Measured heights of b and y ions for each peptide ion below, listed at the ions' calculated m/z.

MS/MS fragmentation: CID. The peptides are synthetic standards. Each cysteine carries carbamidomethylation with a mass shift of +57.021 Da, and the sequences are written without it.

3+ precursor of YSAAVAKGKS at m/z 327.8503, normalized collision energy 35
409.740 100 = y9++
366.224 61 = y8++
251.103 15 = b2
322.140 15 = b3
234.145 12 = y2
346.192 5 = b7++
490.298 4 = y5
245.653 4 = y5++
295.187 3 = y6++
589.367 2 = y6
291.166 2 = y3
419.261 1 = y4
438.751 1 = b9++
330.706 1 = y7++
106.050 1 = y1
492.245 1 = b5
210.134 1 = y4++
660.404 1 = y7
393.177 1 = b4
731.441 1 = y8
563.282 1 = b6

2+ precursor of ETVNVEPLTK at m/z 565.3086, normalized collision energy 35
587.340 100 = y5
458.297 50 = y4
800.451 21 = y7
686.408 17 = y6
543.277 13 = b5
450.263 10 = y8++
899.520 8 = y8
400.729 5 = y7++
294.174 5 = y5++
672.320 5 = b6
248.160 4 = y2
444.209 2 = b4
330.166 2 = b3
231.098 1 = b2
500.787 1 = y9++
361.245 1 = y3
983.504 1 = b9
1000.567 1 = y9
882.457 1 = b8

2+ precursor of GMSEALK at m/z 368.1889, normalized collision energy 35
547.309 100 = y5
189.069 24 = b2
589.265 5 = b6
147.113 4 = y1
339.678 4 = y6++
460.277 4 = y4
260.197 3 = y2
331.234 3 = y3
276.101 3 = b3
476.181 2 = b5
274.158 1 = y5++
405.144 1 = b4
230.642 1 = y4++
678.349 1 = y6